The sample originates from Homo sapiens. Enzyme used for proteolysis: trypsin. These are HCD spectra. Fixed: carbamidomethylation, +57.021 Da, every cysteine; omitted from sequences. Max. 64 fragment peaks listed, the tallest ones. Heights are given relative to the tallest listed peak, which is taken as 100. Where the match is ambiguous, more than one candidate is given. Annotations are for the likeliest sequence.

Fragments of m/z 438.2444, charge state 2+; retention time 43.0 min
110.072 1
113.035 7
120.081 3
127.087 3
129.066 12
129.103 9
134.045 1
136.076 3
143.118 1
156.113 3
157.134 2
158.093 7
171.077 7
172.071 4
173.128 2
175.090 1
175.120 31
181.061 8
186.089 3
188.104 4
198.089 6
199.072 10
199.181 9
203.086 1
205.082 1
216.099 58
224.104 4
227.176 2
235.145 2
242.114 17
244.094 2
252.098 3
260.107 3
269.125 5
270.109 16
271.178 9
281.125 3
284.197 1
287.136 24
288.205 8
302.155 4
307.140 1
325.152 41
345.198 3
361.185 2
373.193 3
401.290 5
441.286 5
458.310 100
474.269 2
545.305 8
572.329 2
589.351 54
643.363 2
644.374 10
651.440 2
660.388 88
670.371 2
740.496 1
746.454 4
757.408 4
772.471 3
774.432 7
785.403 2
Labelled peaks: y(1) at 175.120, y(2) at 288.205, y(3) at 401.290, y(4) at 458.310, y(5) at 589.351, y(6) at 660.388, y(7) at 774.432, b(2) at 216.099, b(3) at 287.136, y(1)-NH3 at 158.093, y(2)-NH3 at 271.178, y(4)-NH3 at 441.286, y(5)-NH3 at 572.329, y(6)-NH3 at 643.363, y(7)-NH3 at 757.408, b(2)-H2O at 198.089, b(2)-NH3 at 199.072, b(3)-H2O at 269.125, b(3)-NH3 at 270.109, a(2) at 188.104, int. AM-CO at 175.090, int. NA at 186.089, int. LI-CO at 199.181, int. AM at 203.086, int. LI at 227.176, int. AMG at 260.107, int. GLI at 284.197, int. MGL at 302.155, int. AMGL at 373.193
Proposed sequence: TNAMGLIR
P(correct): 0.99
Chemical formula: C36H66N12O11S
Mass error: +5.4 ppm
Share of listed intensity explained: 72%
Bond coverage: 7 of 7
From protein: Kinesin-like protein KIF14 (KIF14, Q15058)
Order taken from the database: none